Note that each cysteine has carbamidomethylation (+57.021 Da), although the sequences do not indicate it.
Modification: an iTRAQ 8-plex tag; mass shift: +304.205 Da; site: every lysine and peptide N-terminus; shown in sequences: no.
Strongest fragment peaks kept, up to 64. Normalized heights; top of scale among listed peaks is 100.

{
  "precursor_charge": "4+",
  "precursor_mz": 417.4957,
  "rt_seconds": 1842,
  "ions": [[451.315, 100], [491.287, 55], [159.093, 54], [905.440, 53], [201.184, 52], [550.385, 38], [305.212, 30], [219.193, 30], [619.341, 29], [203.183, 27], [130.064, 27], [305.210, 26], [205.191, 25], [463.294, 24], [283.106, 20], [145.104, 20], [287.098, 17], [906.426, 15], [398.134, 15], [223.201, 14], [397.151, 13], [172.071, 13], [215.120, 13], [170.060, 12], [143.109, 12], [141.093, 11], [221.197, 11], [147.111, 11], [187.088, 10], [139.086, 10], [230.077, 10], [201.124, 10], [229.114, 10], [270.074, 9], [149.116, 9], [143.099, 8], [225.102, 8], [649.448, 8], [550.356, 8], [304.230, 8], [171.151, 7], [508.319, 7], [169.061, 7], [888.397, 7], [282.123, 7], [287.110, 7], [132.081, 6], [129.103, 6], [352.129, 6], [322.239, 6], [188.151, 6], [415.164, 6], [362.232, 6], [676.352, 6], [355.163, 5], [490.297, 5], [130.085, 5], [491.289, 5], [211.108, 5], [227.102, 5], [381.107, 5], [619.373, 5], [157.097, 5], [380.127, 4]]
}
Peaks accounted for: W immonium at 159.093 | internal-GND at 287.098 | tag ion at 305.210 | y1 at 451.315 | a1 at 463.294 | b1 at 491.289 | y2 at 550.385 | b2 at 619.341 | y3 at 649.448 | b5-NH3 at 888.397 | b5 at 905.440
Match: WQGNDIVVK
Reliability: firm
Molecular formula: C62[13C]14H123N19[15N]2O20
Theoretical neutral mass: 1665.9664 Da
Cleavages seen: 6 of 8
Source protein: Scaffold protein ILK (ILK, A0ABI7Z7G9)
Protein positions: 180-188
Precursor neutral mass: 1665.954 Da
Order taken from the database: G3-D5

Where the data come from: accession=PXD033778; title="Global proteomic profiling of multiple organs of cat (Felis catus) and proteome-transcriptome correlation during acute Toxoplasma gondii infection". The analysed material came from Felis catus. Cats were orally infected with Toxoplasma gondii PRU cysts or given PBS, and six organs were harvested on day 7 post-infection. iTRAQ 8-plex proteomics compared infected and control cats in each organ. Experimental condition: time: 7 days post-infection. Proteins were digested with trypsin. The measurements were made on TripleTOF 5600.